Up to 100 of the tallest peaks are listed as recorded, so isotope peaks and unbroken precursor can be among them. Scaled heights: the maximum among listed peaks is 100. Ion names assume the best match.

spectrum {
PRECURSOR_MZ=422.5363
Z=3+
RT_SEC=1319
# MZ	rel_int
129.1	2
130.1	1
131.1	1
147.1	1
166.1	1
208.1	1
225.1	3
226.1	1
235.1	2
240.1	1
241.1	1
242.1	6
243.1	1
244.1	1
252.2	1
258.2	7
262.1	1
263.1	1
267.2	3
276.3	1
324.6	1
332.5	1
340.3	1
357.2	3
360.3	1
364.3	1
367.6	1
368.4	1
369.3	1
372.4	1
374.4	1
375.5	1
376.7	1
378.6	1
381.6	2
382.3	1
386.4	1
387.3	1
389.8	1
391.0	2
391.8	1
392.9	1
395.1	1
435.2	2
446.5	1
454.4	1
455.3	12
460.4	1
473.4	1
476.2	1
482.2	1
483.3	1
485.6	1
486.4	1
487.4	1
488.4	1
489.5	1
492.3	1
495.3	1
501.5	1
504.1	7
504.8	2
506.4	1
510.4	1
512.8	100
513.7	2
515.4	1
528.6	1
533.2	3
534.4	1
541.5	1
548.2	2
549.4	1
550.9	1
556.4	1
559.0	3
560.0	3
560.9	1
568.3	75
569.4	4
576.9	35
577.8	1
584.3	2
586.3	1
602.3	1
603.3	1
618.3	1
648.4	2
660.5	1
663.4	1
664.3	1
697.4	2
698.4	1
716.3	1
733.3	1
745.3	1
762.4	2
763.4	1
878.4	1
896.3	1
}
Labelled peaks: 533.2 = y4, 267.2 = y4++, 648.4 = y5 +D, 762.4 = y6 +N, 455.3 = y7++ +F, 512.8 = y8++ +D, 576.9 = y9++ +Q, 242.1 = b2 +IQ, 357.2 = b3 +D, 258.2 = y2-H2O, 225.1 = b2-NH3, 763.4 = y6 isotope
First choice: IQDFNDEKEK - confident
Formula: C54H84N14O21
Calculated mass: 1264.5935 Da
Precursor mass error: -5.1 ppm
Bond coverage: 6 of 9
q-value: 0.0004

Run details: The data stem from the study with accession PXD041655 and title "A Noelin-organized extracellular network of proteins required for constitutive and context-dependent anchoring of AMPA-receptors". Species in the dataset: Mus musculus and Rattus norvegicus. Sample details: method: Orbitrap Elite, nanoLC-MS/MS, CID top-10, positive; genotype: wild type; treatment: affinity purification with anti-His-tag antibody. Peptides were produced with trypsin as the protease. Fragmented using CID. Fragments were measured at unit resolution, so match them within 0.5 m/z.